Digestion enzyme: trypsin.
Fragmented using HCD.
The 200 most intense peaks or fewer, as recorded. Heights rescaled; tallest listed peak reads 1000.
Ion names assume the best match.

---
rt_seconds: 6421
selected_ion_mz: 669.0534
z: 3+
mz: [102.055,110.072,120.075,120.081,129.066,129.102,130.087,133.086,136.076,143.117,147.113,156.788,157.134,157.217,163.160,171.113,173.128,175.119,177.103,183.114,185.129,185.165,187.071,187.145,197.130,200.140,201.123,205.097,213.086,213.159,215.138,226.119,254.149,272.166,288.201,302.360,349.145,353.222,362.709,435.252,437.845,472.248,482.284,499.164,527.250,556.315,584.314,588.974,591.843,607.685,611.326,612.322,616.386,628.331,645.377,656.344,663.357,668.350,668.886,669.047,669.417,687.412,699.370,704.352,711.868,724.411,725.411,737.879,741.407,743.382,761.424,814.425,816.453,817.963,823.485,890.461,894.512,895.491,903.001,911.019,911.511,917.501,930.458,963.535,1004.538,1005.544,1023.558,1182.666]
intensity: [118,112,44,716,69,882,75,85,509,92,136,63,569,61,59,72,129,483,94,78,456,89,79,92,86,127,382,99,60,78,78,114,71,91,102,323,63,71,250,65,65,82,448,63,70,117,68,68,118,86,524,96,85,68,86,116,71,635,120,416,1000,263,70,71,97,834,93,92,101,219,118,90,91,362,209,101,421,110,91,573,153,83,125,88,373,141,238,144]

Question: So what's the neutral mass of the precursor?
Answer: Result 2004.138 Da; calc: (m/z − 1.00728) × 3.

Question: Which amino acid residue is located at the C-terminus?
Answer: Arginine, i.e. R.

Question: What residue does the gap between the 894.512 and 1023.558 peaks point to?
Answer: The residue matching the gap of 129.046 is glutamate (E), residue mass 129.043.

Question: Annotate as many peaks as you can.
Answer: 175.119 (y1 +R); 288.201 (y2 +L); 482.284 (y4 +GH); 611.326 (y5 +E); 724.411 (y6 +L); 362.709 (y6 2+); 823.485 (y7 +V); 894.512 (y8 +A); 1023.558 (y9 +E); 761.424 (y13 2+); 817.963 (y14 2+ +L); 911.019 (y16 2+ +SV); 645.377 (y17 3+ +L); 185.129 (b2 +AL); 435.252 (b8 2+); 556.315 (b10 2+ +LE); 1182.666 (b11 +A); 591.843 (b11 2+); 254.149 (b3-H2O); 353.222 (b4-H2O); 157.134 (a2); 143.117 (internal-AV-CO); 171.113 (internal-AV); 173.128 (internal-LS-CO); 183.114 (internal-LS-H2O); 185.165 (internal-VL-CO); 187.071 (internal-EG); 201.123 (internal-LS); 213.159 (internal-VL); 102.055 (imm(E)); 110.072 (imm(H)); 725.411 (y6 13C)

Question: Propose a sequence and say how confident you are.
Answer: ALSVLKEQLEAVLEGHLR
Reliability: 0.99
Likely also present: AKLGM(ox)PQFLSTEAQSLLR, 3+, precursor 669.36. Ions: 200.140 (b2); 687.412 (y6); 816.453 (y7); 917.501 (y8); 1004.538 (y9)